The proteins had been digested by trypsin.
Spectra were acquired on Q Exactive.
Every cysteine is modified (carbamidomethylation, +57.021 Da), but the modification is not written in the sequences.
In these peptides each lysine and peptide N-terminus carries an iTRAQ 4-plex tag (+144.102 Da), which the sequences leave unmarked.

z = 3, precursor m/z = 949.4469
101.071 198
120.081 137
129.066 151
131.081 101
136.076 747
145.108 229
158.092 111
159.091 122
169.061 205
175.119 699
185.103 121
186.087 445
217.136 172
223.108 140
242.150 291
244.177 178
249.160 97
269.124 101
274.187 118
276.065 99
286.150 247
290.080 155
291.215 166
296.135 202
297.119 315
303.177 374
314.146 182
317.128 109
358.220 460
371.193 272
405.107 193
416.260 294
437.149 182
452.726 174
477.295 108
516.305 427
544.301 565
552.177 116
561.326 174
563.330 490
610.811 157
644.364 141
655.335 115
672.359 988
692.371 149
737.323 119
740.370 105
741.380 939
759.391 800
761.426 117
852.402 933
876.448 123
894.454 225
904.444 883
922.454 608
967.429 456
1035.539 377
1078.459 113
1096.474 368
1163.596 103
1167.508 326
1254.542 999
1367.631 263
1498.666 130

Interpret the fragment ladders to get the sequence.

Since the precursor at m/z 949.4469 has charge 3+, its neutral mass is 2845.319 Da.

y ions read from the C-terminal end; the starting point is water plus a proton (19.018):
y1 175.119: +156.101 = R
y2 303.177: +128.058 = Q
y3 416.260: +113.083 = L/I
y4 563.330: +147.070 = F
y5 692.371: +129.041 = E
y6 852.402: +160.031 = C(+57.02)
y7 967.429: +115.027 = D
y8 1096.474: +129.045 = E
y9 1167.508: +71.034 = A
y10 1254.542: +87.034 = S
y11 1367.631: +113.089 = L/I
y12 1498.666: +131.035 = M
Remainder from the last y ion to MH+: 1347.66 = residues left unassigned

In the b series, reading runs from the N-terminus and begins at a proton (1.007):
b1 244.177: +243.170 = V with the terminal +144.10
b2 358.220: +114.043 = N
b3 544.301: +186.081 = W
b4 672.359: +128.058 = Q
b5 759.391: +87.032 = S
b6 922.454: +163.063 = Y
b7 1035.539: +113.085 = L/I
b8 1163.596: +128.057 = Q

From b 1163.596, y 1498.666 and the neutral mass: 185.07 = a gap consistent with A + N, or G + Q

Sequence with mass gaps: VNWQSYLQ[gap 185.07]MLSAEDCEFLQR. I and L are not distinguished.

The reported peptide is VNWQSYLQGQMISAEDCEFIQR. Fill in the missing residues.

GQ weighs 185.080, for the gap of 185.07.
Peptide mass: 2845.329 Da (calculated).

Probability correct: 99%
Annotated peaks: 101.071 = imm Q; 120.081 = imm F; 136.076 = imm Y; 145.108 = tag ion; 158.092 = y1-NH3; 159.091 = imm W; 175.119 = y1; 186.087 = int(QG); 242.150 = int(LQ); 244.177 = b1; 276.065 = int(DC); 286.150 = y2-NH3; 290.080 = int(CE); 303.177 = y2; 314.146 = int(QGQ); 317.128 = int(GQM); 358.220 = b2; 405.107 = int(EDC); 416.260 = y3; 437.149 = int(CEF); 516.305 = a3; 544.301 = b3; 552.177 = int(DCEF); 563.330 = y4; 644.364 = a4; 655.335 = b4-NH3; 672.359 = b4; 692.371 = y5; 741.380 = b5-H2O; 759.391 = b5; 852.402 = y6; 894.454 = a6; 904.444 = b6-H2O; 922.454 = b6; 967.429 = y7; 1035.539 = b7; 1078.459 = y8-H2O; 1096.474 = y8; 1163.596 = b8; 1167.508 = y9; 1254.542 = y10; 1367.631 = y11; 1498.666 = y12